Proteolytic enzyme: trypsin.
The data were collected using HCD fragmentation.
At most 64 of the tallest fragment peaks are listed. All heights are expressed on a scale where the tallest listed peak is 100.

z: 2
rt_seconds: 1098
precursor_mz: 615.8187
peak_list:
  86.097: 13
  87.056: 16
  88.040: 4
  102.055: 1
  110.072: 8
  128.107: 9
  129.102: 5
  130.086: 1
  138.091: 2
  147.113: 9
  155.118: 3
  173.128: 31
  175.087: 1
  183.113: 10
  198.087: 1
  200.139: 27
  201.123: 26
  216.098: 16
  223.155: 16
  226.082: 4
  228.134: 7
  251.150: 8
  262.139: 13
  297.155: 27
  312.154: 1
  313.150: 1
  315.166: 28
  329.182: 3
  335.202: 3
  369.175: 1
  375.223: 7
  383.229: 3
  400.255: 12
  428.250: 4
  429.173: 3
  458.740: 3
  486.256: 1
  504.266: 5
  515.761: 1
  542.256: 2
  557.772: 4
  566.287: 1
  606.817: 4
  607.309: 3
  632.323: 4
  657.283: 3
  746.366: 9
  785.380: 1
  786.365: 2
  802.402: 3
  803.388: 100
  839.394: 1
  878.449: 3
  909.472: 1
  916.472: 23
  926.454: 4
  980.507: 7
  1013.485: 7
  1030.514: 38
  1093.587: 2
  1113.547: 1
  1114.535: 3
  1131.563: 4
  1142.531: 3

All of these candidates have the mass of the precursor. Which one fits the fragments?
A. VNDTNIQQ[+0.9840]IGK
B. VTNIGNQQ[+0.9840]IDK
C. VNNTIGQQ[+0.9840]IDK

Choose B, VTNIGNQQ[+0.9840]IDK. The counts of b and y ions that match are 4 for A, 16 for B and 7 for C.

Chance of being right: 0.95
Matched peaks:
86.097 imm L/I
87.056 imm N
88.040 imm D
129.102 y1-H2O
130.086 y1-NH3
147.113 y1
173.128 a2
183.113 b2-H2O
198.087 TN-H2O internal
200.139 NI-CO internal
201.123 b2
216.098 TN internal
228.134 NI internal
262.139 y2
297.155 b3-H2O
315.166 b3
329.182 TNI internal
375.223 y3
400.255 a4
428.250 b4
429.173 GNQQ[+0.9840] internal
458.740 y8++
486.256 y4-H2O
504.266 y4
515.761 y9++
557.772 y10-NH3++
566.287 y10++
606.817 parent-H2O++
607.309 parent-NH3++
632.323 y5
746.366 y6
785.380 y7-H2O
786.365 y7-NH3
803.388 y7
839.394 b8-NH3
916.472 y8
1013.485 y9-NH3
1030.514 y9
1113.547 y10-H2O
1114.535 y10-NH3
1131.563 y10